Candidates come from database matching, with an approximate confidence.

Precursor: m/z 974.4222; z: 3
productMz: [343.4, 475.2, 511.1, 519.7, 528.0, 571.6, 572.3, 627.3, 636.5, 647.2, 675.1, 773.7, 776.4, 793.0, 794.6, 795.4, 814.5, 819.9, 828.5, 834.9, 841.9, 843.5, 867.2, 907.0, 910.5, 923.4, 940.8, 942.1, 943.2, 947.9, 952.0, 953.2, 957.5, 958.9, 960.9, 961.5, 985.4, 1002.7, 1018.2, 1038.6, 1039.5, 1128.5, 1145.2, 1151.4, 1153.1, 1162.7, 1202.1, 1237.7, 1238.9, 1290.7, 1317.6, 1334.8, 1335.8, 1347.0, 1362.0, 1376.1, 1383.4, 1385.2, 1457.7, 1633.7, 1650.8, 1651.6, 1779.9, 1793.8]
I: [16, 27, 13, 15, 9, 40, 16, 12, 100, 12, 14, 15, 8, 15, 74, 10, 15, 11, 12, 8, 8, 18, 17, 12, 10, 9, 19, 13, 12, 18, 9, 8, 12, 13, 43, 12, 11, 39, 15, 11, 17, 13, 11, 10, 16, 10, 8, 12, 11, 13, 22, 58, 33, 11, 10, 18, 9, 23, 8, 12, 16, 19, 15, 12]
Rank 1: [TMT6plex]-LC[Carbamidomethyl]NGVNDC[Carbamidomethyl]GDNSDESPQQNC[Carbamidomethyl]RPR
ID confidence: 99%
Could also be: none
Elemental formula: C109[13C]4H182N39[15N]O45S3
Calculated mass: 2920.2449 Da
Error: -0.1 ppm
Explained intensity: 43%
Bonds covered: 9 of 22
Observed mass: 2920.245 Da
Residues whose order the peaks leave open: C2-N3, G4-V5, G9-D10, N11-D13, S15-R23
Annotation: y10(2+) = 636.5, y13(2+) = 794.6, b10 = 1334.8, y16(2+) = 960.9, b7 = 1002.7, b10+i = 1335.8, b13+i = 1651.6, b13 = 1650.8, b1 = 343.4, y20(2+) = 1153.1, b14 = 1779.9, y17(2+) = 1018.2, b5 = 773.7, b13-17 = 1633.7, y8-17 = 1038.6, b8 = 1162.7

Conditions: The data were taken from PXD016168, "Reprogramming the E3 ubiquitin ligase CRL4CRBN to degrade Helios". Source species: Homo sapiens. Conditions of this sample: run type: fraction series; strain: Jurkat; material: cells; health: T-cell acute lymphoblastic leukemia cell line; time: 4 hours; tmt channels: vehicle (DMSO) x3, ALV1 1 µM, ALV2 1 µM; fraction: 18. Protease used: trypsin. Which instrument and fragmentation? Orbitrap Fusion Lumos and CID. Expect fragment mass errors of up to 0.5 m/z.